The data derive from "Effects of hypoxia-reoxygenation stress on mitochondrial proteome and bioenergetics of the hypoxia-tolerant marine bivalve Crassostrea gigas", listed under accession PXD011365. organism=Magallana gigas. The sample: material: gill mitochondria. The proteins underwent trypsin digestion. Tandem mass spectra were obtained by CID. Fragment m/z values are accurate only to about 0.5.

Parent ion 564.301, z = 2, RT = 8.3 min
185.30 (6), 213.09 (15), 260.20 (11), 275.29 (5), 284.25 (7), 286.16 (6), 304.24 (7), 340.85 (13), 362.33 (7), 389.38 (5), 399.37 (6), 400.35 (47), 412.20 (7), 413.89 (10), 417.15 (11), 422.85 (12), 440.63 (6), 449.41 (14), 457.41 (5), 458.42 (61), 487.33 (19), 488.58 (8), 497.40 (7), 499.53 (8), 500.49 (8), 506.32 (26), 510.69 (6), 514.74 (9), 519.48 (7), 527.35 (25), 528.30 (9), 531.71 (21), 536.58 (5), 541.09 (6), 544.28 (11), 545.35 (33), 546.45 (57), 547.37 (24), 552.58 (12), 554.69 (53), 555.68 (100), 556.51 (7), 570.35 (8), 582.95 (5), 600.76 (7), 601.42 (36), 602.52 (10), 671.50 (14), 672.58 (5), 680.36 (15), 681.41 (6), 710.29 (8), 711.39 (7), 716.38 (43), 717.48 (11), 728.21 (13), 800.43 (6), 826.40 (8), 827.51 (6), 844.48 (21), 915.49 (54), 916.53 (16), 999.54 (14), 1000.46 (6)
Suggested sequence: VLAQDGGSPQR [highly likely, 90%]
Modifications: none | Theoretical neutral mass: 1126.5731 Da | Intensity explained: 53% | Backbone bonds with an ion: 8 of 10 | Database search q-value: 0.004 | Neutral mass: 1126.587 Da
Explained peaks:
185.30 6 a2+
213.09 15 b2+
260.20 11 ?
275.29 5 ?
284.25 7 b3+
286.16 6 y2-NH3+
304.24 7 ?
340.85 13 ?
362.33 7 ?
389.38 5 ?
399.37 6 ?
400.35 47 y3+
412.20 7 b4+
413.89 10 y8-H2O++
417.15 11 ?
422.85 12 y8++
440.63 6 ?
449.41 14 y9-H2O++
457.41 5 ?
458.42 61 y9++
487.33 19 y4+
488.58 8 ?
497.40 7 ?
499.53 8 ?
500.49 8 ?
506.32 26 ?
510.69 6 ?
514.74 9 y10++
519.48 7 ?
527.35 25 b5+
528.30 9 b5+ 13C
531.71 21 ?
536.58 5 ?
541.09 6 ?
544.28 11 y5+
545.35 33 ?
546.45 57 ?
547.37 24 ?
552.58 12 ?
554.69 53 ?
555.68 100 p-H2O++
556.51 7 ?
570.35 8 ?
582.95 5 ?
600.76 7 ?
601.42 36 y6+
602.52 10 y6+ 13C
671.50 14 ?
672.58 5 ?
680.36 15 ?
681.41 6 ?
710.29 8 ?
711.39 7 ?
716.38 43 y7+
717.48 11 y7+ 13C
728.21 13 ?
800.43 6 ?
826.40 8 y8-H2O+
827.51 6 ?
844.48 21 y8+
915.49 54 y9+
916.53 16 y9+ 13C
999.54 14 ?
1000.46 6 ?